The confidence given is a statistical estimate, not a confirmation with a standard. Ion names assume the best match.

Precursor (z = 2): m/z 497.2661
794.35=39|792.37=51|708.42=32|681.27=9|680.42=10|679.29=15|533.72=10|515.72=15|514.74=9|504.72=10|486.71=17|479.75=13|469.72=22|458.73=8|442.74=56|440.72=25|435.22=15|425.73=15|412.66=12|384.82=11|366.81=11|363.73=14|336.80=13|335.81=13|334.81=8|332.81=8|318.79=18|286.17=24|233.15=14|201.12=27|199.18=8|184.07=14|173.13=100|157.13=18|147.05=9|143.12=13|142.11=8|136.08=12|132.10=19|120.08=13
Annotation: 132.10 [y1], 233.15 [y2], 157.13 [a2], 136.08 [Y immonium]
Possible peptides:
#1 ALDAGAVYTL (prob. 0.60)
#2 IATYGPGTTI (prob. 0.05)
Measured neutral mass: 992.518 Da

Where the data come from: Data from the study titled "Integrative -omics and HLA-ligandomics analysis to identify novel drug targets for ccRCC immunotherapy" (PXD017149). Derived from Homo sapiens. The sample: material: tumor tissue; clinical group: clear cell renal cell carcinoma; extract: HLA class I peptides (W6/32 immunoprecipitation). Keep in mind that nobody digested this sample with a protease before measuring it. The instrument was LTQ Orbitrap, and the fragmentation method was HCD.